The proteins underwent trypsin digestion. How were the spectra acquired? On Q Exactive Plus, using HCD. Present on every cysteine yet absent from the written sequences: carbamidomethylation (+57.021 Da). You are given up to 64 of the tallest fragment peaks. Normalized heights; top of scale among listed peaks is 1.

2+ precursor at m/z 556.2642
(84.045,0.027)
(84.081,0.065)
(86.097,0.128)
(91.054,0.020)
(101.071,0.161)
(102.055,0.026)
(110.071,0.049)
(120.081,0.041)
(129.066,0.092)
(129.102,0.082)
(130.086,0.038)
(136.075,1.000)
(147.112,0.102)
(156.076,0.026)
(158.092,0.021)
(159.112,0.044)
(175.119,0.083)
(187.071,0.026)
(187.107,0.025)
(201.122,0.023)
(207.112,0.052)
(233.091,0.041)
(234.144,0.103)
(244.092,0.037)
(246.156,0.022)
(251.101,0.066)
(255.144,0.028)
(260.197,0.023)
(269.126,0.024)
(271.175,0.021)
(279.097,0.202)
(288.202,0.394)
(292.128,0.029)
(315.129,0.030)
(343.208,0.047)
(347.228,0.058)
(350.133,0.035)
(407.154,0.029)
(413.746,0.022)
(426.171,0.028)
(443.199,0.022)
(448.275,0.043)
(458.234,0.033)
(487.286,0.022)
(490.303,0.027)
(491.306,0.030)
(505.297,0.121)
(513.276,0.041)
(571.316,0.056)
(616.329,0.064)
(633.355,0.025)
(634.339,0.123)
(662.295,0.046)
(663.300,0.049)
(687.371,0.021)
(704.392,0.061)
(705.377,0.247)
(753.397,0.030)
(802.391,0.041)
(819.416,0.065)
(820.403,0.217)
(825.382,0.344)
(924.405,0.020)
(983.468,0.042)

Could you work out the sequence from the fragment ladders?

At charge 2+, a precursor m/z of 556.2642 gives a neutral mass of 1110.514 Da.

Beginning at water plus a proton (19.018), read the y ions from the C-terminus:
y1 147.112: +128.094 = K
y2 234.144: +87.032 = S
y3 347.228: +113.084 = L/I
y4 448.275: +101.047 = T
y5 505.297: +57.022 = G
y6 634.339: +129.042 = a mass that would fit E
y7 705.377: +71.038 = A
y8 820.403: +115.026 = D
y9 983.468: +163.065 = Y
MH+ - last y ion: 128.05 = possibly Q, or A + G

b ladder as read from the N-terminus, with a proton (1.007) as the base:
b? 129.066: +128.059 = possibly Q, or A + G
b? 292.128: +163.062 = Y
b? 407.154: +115.026 = D

These steps get as far as {128.059}YDA{129.042}GTLSK, leaving the gaps open. L stands for leucine or isoleucine, which have the same mass.

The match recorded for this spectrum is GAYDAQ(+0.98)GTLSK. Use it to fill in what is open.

128.059 Da is GA, whose residues add up to 128.059.
129.042 Da is Q(+0.98), whose residues add up to 129.043.
Its calculated mass is 1110.519 Da, and the precursor gives 1110.514.

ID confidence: 99%
Identified fragments:
* 136.08 = Y immonium
* 705.38 = y7
* 820.40 = y8
* 279.10 = YD internal
* 101.07 = a2
* 86.10 = L/I immonium
* 634.34 = y6
* 505.30 = y5
* 234.14 = y2
* 147.11 = y1
* 129.07 = b2
* 129.10 = y1-H2O
* 251.10 = YD-CO internal
* 84.08 = K-NH3 immonium
* 616.33 = y6-H2O
* 347.23 = y3
* 448.28 = y4
* 983.47 = y9
* 802.39 = y8-H2O
* 130.09 = y1-NH3
* 350.13 = AYD internal
* 407.15 = b4
* 292.13 = b3
* 187.07 = DA internal
* 201.12 = LS internal
* 487.29 = y5-H2O
* 687.37 = y7-H2O